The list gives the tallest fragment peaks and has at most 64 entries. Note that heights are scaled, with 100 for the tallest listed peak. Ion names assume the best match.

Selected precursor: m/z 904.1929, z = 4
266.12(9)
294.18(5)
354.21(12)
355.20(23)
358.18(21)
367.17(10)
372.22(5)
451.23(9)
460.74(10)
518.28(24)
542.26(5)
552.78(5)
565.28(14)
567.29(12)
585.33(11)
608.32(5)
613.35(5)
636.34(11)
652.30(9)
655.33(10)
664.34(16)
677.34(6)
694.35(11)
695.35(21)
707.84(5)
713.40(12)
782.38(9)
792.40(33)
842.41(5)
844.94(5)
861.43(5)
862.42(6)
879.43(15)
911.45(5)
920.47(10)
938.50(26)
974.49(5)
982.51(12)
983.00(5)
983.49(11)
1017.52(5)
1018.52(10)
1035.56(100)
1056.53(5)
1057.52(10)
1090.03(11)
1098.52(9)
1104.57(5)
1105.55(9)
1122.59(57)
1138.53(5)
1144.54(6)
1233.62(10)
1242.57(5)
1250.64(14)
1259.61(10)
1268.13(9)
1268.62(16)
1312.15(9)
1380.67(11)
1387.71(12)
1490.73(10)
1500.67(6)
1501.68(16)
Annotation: y9 at 1035.56; y10 at 1122.59; y8 at 938.50; y9++ at 518.28; y3-NH3 at 355.20; PLM[Oxidation] internal at 358.18; PQQNVQ internal at 695.35; PPQQNV internal at 664.34; y22++ isotope at 1268.62; PPQQN internal at 565.28; y11 at 1250.64; y12 at 1387.71; y6 at 713.40; y17++ at 982.51; PQQNV internal at 567.29; y3-H2O at 354.21; y12++ at 694.35; y5 at 585.33; y19++ at 1090.03; b4-H2O at 367.17; y9-NH3 at 1018.52; y11-NH3 at 1233.62; y22-NH3++ at 1259.61; y24+++ at 920.47; y17+++ at 655.33; PPQQ internal at 451.23; HQ internal at 266.12; y22++ at 1268.13; y10-NH3 at 1105.55; y3 at 372.22; PLM[Oxidation]IH internal at 608.32; y10-H2O at 1104.57; PSPLM[Oxidation] internal at 542.26; b9-H2O at 974.49; y15++ at 844.94
Call: EAPSPLM[Oxidation]IHSPQMSQFQSLTHQSPPQQNVQPK
Posterior probability: 70%
Lower-ranked matches: EAPSPLMIHSPQM[Oxidation]SQFQSLTHQSPPQQNVQPK (20%)
Protein: Bromodomain-containing protein 4 (BRD4, O60885) | Taxon: Homo sapiens

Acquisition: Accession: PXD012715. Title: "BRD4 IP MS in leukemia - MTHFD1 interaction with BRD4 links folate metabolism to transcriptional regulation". This one is from Homo sapiens. Sample details: strain: MV4-11; material: nuclear extract of leukemia cells; treatment: anti-BRD4 pull-down; extract: BRD4 immunopurification, on-bead digest. The peptides result from digestion with trypsin. Acquired on Q Exactive with HCD.